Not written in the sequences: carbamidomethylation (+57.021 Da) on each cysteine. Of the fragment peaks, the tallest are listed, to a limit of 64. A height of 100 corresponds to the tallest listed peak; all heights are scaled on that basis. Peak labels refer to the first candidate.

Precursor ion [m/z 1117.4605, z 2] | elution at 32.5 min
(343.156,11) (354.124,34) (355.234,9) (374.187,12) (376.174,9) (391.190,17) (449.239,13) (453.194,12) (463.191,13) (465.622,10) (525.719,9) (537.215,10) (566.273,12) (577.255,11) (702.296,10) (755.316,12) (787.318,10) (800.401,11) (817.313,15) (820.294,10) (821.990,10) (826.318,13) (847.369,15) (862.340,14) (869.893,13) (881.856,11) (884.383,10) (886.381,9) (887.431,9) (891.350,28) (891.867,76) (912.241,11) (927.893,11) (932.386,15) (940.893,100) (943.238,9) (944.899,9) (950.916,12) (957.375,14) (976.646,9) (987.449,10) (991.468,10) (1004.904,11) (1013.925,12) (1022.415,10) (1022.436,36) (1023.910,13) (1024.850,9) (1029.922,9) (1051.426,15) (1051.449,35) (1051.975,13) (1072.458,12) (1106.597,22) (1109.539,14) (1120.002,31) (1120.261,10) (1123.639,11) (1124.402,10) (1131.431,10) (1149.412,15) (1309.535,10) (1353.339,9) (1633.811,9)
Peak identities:
y3 +YGD 354.124
y4 +V 453.194
y5 +L 566.273
y16²⁺ 886.381
b4 463.191
b7 +GCH 817.313
b16²⁺ 891.350
b17²⁺ +V 940.893
b18²⁺ +Y 1022.436
y19-H2O²⁺ 1051.449
b10-NH3 1131.431
b15-NH3²⁺ 826.318
b17-NH3²⁺ 932.386
b18-NH3²⁺ 1013.925
Rank 1: NGQYGCHPYAGTTTCLVYGD
Match probability: 0.55
Could also be: anything else (prob. 0.45)
Observed mass: 2232.906 Da

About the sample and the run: Conditions of this sample: organism: Macaca fascicularis; material: sperm. The protein sample was treated with trypsin for digestion. Instrument: timsTOF Pro.